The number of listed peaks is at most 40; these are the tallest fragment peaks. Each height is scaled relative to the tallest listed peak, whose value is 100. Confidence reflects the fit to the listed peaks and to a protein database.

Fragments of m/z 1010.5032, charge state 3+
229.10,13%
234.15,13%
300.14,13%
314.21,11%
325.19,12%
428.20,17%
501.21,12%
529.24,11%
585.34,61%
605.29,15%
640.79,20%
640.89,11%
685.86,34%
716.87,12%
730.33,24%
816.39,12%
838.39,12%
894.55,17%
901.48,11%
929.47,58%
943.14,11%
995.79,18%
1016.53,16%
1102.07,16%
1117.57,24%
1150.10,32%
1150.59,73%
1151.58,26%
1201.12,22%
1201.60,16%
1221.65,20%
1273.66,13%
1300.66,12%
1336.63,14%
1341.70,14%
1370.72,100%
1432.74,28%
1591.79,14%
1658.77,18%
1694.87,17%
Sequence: NSPMAQTPPC(cam)HLPN(deam)IPGVTSPGALIEDSK
Estimated probability: 80%
Measured neutral mass: 3028.488 Da
Fragment ions: 229.10 [internal-PM]; 234.15 [y2+]; 300.14 [internal-PMA]; 428.20 [internal-PMAQ]; 501.21 [b5+]; 529.24 [internal-PMAQT]; 605.29 [internal-PPC(cam)HL]; 685.86 [y14++]; 730.33 [b7+]; 1016.53 [y10+]; 1102.07 [y21++]; 1117.57 [y11+]; 1150.59 [y22++]; 1201.12 [y23++]; 1273.66 [y13+]; 1300.66 [y25++]; 1370.72 [y14+]

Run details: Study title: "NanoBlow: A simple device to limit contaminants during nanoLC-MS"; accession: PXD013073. The sample under study is from Mus musculus. Whole mouse brain lysed in SDC, reduced/alkylated, trypsin digested, HLB-SPE cleanup; Easy-nLC 1000 with 7 cm C18-AQ column, 12 or 120 min gradients, Q Exactive positive mode, top-15 DDA HCD. Conditions of this sample: material: brain tryptic digest; dose: 100 ng peptide injected. The proteins had been digested by trypsin. The spectra come from Q Exactive, and fragmentation was by HCD.